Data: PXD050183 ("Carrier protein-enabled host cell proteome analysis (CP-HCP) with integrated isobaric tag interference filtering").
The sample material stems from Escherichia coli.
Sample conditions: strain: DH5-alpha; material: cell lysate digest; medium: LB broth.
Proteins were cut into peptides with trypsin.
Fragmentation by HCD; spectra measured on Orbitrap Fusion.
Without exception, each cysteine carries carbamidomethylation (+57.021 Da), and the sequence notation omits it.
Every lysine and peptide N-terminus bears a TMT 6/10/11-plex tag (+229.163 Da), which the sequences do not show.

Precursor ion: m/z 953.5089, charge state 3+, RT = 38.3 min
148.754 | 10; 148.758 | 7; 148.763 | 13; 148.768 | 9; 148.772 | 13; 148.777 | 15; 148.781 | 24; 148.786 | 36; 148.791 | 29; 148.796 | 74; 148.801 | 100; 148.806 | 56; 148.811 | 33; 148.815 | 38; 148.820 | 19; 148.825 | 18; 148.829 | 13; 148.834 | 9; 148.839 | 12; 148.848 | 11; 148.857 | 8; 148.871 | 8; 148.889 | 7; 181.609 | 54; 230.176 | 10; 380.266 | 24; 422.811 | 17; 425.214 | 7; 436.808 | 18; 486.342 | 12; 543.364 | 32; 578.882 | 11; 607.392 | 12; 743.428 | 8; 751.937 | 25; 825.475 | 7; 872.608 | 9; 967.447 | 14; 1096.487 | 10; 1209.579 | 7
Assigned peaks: 425.21 y3; 967.45 y8; 1096.49 y9; 1209.58 y10; 380.27 b3(2+); 872.61 b4; 436.81 b4(2+); 486.34 b5(2+); 543.36 b6(2+); 578.88 b7(2+); 607.39 b8(2+); 751.94 b11(2+); 825.48 b12(2+); 743.43 b11-17(2+)
Best match: KATIVNAGSSDFLEGEQVEYSR
P(correct): 99%
Molecular formula: C119[13C]8H202N30[15N]2O42
Error: +6.5 ppm
Bonds covered: 11 of 21
Protein: DNA-directed RNA polymerase subunit beta' (rpoC, P0A8T8)
Location: 1263-1284
Protein's organism: Escherichia coli
Neutral mass: 2857.505 Da
Stretches of unproven order: K1-T3, S9-D11, G15-E19, Y20-R22